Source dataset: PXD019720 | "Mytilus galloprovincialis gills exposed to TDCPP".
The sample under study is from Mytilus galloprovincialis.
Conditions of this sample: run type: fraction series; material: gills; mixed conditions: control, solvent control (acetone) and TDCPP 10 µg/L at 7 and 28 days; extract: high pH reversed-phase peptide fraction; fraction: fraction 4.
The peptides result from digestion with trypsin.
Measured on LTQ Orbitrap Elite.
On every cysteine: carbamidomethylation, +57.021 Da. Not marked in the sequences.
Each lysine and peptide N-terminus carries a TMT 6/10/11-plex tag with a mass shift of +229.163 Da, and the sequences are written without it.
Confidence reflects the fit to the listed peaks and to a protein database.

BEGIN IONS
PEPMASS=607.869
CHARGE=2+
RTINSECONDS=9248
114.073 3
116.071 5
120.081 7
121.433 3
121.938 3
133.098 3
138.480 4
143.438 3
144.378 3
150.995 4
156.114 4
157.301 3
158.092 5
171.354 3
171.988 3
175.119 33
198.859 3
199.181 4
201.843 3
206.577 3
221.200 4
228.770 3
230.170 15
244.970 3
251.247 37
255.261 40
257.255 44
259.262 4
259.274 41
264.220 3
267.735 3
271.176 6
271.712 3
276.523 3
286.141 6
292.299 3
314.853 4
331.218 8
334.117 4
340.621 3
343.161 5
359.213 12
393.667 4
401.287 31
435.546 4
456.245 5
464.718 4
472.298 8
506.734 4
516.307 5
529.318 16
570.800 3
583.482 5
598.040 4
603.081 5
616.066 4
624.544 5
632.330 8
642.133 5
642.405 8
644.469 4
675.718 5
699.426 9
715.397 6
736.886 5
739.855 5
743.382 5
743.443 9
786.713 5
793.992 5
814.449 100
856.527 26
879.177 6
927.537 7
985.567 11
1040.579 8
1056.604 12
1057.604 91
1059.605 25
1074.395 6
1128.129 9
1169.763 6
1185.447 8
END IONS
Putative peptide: ELGLGDILR 99%
PTMs: only the fixed ones
Elemental formula: C51[13C]4H96N13[15N]O16
Intensity explained: 35%
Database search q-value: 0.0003
Protein match: Purine nucleoside phosphorylase (MGAL_10B042013, A0A8B6BZ66)
Measured neutral mass: 1213.723 Da
Fragment ions: 175.119 [y1]; 401.287 [y3]; 743.443 [y7]; 856.527 [y8]; 359.213 [b1]; 472.298 [b2]; 529.318 [b3]; 642.405 [b4]; 699.426 [b5]; 814.449 [b6]; 927.537 [b7]; 158.092 [y1-NH3]; 271.176 [y2-NH3]; 331.218 [a1]; 286.141 [int LGD]; 343.161 [int GLGD]; 230.170 [tag ion]